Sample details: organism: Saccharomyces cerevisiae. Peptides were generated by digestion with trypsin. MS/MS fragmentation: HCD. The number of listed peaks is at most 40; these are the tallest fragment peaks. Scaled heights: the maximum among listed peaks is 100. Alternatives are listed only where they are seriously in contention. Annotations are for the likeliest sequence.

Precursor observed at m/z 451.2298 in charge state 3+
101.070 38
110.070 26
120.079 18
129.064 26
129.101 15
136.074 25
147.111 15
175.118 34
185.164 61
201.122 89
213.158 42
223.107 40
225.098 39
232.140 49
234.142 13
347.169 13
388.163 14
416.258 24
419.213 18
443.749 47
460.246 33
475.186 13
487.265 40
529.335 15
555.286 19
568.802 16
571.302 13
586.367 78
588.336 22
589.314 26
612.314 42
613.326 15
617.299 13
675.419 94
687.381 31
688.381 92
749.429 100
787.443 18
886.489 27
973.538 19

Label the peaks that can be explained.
{"y1": 175.118, "y3": 416.258, "y5": 586.367, "y6": 749.429, "y7": 886.489, "y7 2+": 443.749, "y8": 973.538, "y8 2+": 487.265, "y9 2+": 568.802, "y10 2+": 612.314, "b2": 129.064, "a2": 101.070, "YSH internal": 388.163, "imm H": 110.070, "imm Y": 136.074}

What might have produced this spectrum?
GASYSHYGIQIR
Match confidence: high, 99%

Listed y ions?
y1, y3, y5, y6, y7, y8, y9 and y10.

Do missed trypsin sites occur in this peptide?
The peptide contains none.

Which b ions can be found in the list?
b2.

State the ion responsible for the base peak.
The peak at m/z 749.429 is y6: the last 6 residues (YGIQIR), charge 1+.